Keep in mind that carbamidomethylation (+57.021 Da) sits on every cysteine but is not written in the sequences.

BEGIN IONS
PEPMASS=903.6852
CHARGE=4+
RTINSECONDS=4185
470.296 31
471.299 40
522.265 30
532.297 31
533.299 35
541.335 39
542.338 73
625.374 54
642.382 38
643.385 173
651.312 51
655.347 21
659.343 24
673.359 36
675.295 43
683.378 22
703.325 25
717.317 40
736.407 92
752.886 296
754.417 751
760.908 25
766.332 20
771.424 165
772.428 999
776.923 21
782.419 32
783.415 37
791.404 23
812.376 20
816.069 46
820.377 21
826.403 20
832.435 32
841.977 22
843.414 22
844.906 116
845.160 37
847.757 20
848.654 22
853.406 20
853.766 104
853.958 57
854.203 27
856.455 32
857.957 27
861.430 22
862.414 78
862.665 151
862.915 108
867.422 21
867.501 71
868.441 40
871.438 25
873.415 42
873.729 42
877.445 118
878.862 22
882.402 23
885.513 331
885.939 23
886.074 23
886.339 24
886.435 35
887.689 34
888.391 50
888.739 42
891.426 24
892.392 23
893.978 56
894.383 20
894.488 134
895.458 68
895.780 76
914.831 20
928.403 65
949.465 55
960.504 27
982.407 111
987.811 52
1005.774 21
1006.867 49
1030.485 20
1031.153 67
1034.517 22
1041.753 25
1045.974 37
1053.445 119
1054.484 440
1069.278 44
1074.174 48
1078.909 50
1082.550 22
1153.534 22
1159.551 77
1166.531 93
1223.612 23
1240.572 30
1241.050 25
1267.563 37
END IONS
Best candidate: RNSETNPEKRCYPGGVFDPLKLASEDEERAF
Probability: 90%
Not ruled out: none in contention
Calculated monoisotopic mass: 3610.7111 Da; Precursor mass error: +0.2 ppm; Matched intensity: 26%; Observed mass: 3610.712 Da
Assigned peaks: 522.265 (y4+), 651.312 (y5+), 703.325 (b18+++), 752.886 (y13++), 766.332 (y6+), 816.069 (b21+++), 853.766 (b22+++), 877.445 (b23+++), 895.458 (y23+++), 928.403 (b8+), 949.465 (b25+++), 982.407 (y8+), 987.811 (b26+++), 1030.485 (y19-NH3++), 1045.974 (b18-NH3++), 1053.445 (y9+), 1054.484 (b18++), 1159.551 (b20++), 1166.531 (y10+), 1223.612 (b21++)

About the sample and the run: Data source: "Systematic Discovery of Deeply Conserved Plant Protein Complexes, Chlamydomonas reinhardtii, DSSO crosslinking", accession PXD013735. Source organism: Chlamydomonas reinhardtii. Conditions of this sample: run type: fraction series; strain: UTEX 90; material: whole-cell native extract; treatment: DSSO crosslinking (0.5 mM, 1 hour); extract: size exclusion chromatography fraction of native extract; fraction: SEC fraction 15. The enzyme used for digestion was chymotrypsin. Instrument: Orbitrap Fusion Lumos; fragmentation: CID.